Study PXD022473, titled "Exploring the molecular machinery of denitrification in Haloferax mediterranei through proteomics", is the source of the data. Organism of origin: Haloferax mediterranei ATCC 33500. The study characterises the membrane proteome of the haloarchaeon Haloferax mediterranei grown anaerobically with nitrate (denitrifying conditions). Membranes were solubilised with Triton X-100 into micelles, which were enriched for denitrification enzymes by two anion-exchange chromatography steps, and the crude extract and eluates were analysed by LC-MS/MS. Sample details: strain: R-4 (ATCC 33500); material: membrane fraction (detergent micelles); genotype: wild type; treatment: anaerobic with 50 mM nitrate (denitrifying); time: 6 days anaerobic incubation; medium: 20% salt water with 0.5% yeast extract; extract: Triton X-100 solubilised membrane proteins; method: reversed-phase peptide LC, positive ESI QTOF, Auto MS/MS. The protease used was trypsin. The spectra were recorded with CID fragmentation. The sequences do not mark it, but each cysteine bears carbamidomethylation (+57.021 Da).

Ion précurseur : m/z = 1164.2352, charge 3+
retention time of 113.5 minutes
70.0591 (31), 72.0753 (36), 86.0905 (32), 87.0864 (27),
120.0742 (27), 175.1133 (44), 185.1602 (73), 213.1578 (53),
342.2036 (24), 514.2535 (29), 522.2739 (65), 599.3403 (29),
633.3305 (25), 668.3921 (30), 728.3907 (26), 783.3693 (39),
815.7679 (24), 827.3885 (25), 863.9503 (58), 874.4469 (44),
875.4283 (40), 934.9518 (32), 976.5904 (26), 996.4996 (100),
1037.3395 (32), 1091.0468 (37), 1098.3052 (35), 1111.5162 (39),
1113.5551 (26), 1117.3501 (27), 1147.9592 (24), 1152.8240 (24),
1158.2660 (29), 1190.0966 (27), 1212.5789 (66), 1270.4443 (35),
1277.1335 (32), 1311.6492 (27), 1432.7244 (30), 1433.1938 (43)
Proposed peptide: LVEGDIEEVETVETSLPAFVVTDPEFTPSYR plus a sodium ion in place of a proton (+21.982 Da), site not determined, 40% / other, 60%
Ion assignments: {"y(4)": 522.2739, "y(8)": 996.4996, "y(9)": 1111.5162, "y(10)": 1212.5789, "y(11)": 1311.6492, "b(2)": 213.1578, "b(3)": 342.2036, "b(5)": 514.2535, "b(10)": 1113.5551}